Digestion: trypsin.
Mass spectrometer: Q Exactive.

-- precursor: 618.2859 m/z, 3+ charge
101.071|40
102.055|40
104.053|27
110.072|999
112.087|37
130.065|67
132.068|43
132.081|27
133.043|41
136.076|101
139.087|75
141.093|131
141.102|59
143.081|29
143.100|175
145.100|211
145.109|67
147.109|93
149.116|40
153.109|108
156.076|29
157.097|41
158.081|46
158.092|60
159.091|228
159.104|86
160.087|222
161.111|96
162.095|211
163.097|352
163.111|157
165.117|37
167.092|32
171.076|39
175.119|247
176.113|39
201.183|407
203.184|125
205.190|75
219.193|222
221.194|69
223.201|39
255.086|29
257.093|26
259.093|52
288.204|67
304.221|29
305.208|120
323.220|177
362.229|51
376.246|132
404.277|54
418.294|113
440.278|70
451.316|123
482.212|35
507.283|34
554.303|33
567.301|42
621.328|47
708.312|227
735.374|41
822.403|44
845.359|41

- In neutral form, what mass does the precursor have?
  Taking the proton mass 1.00728 off the m/z and then multiplying by 3 gives 1851.836 Da.

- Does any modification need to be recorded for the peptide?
  Yes, it bears an iTRAQ 8-plex tag on the N-terminus and carbamidomethylation on C10.

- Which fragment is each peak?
  102.06: imm. E; 104.05: imm. M; 110.07: imm. H; 112.09: imm. R-NH3; 133.04: imm. C(cam); 158.09: y1-NH3; 159.09: imm. W; 175.12: y1; 305.21: cleaved tag; 376.25: b1; 482.21: y3; 507.28: b2; 621.33: b3; 708.31: y5; 735.37: b4; 822.40: b5; 845.36: y6

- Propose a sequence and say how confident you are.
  {"(+304.21)-AMNNSWHPEC(+57.02)FR": "99%"}

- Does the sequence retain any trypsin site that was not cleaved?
  Zero missed sites.

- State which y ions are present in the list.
  y1, y3, y5 and y6.